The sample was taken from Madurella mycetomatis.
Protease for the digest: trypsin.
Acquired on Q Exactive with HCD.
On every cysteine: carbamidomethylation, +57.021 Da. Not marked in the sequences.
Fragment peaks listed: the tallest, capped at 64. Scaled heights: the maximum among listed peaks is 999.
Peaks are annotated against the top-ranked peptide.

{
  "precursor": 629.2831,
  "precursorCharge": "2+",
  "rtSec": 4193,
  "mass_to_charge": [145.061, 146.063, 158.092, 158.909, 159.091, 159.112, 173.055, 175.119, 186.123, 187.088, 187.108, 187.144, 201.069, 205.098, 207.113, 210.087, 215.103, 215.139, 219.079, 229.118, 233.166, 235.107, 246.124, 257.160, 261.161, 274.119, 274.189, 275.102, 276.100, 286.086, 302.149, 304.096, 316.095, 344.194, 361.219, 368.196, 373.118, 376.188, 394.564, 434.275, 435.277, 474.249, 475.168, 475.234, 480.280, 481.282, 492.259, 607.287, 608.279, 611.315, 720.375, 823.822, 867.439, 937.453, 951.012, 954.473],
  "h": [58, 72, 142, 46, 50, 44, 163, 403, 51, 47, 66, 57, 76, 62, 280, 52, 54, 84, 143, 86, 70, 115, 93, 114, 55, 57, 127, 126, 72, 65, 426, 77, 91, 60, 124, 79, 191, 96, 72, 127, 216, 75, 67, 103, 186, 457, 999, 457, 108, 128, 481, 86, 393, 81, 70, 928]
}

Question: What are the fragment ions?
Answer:
| m/z | ion |
|---|---|
| 145.061 | a2 |
| 158.092 | y1-NH3 |
| 159.112 | internal-SV-CO |
| 173.055 | b2 |
| 175.119 | y1 |
| 187.108 | internal-SV |
| 201.069 | internal-MS-H2O |
| 207.113 | internal-SF-CO |
| 219.079 | internal-MS |
| 229.118 | internal-LD |
| 233.166 | internal-FL-CO |
| 235.107 | internal-SF |
| 257.160 | y2-NH3 |
| 261.161 | internal-FL |
| 274.189 | y2 |
| 276.100 | a3 |
| 286.086 | b3-H2O |
| 304.096 | b3 |
| 344.194 | y3-NH3 |
| 361.219 | y3 |
| 373.118 | b4-H2O |
| 376.188 | internal-FLD |
| 474.249 | y4-H2O |
| 475.234 | y4-NH3 |
| 492.259 | y4 |
| 607.287 | y5 |
| 720.375 | y6 |
| 867.439 | y7 |
| 937.453 | y8-NH3 |
| 954.473 | y8 |

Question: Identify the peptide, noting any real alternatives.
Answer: DGMSFLDMSVR, firm

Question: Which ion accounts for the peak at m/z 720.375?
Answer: The identity of the m/z 720.375 peak is y6: the last 6 residues (LDMSVR), charge 1+.

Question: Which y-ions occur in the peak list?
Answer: y1, y2, y3, y4, y5, y6, y7 and y8.